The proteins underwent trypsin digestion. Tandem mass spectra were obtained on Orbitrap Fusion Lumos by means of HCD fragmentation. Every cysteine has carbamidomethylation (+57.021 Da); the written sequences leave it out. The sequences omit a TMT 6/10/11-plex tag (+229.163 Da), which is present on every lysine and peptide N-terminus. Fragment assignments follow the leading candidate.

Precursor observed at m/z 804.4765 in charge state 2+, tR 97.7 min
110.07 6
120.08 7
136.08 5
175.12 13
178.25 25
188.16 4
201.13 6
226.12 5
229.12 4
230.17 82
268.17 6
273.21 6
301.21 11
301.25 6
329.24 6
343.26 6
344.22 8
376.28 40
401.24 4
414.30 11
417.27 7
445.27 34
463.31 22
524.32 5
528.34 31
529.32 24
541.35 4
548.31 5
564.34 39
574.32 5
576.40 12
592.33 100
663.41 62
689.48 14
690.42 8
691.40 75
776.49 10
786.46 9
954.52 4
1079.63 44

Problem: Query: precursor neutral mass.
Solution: A neutral mass of 1606.938 Da follows from (m/z − 1.00728) × 2.

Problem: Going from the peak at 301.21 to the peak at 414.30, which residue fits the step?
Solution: Gap 113.09: leucine or isoleucine (L/I), residue mass 113.08.

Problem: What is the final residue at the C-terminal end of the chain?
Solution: Arginine [R].

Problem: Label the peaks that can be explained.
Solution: {"intact tag": 230.17, "y10": 1079.63, "b3": 529.32, "y1": 175.12, "b2": 414.30, "b1": 301.21, "a1": 273.21, "y5-17": 524.32, "b7": 954.52, "y5": 541.35}

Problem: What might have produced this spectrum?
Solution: {"AIDPQEALPGLVR": 0.99}

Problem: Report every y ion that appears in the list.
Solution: y1, y5 and y10.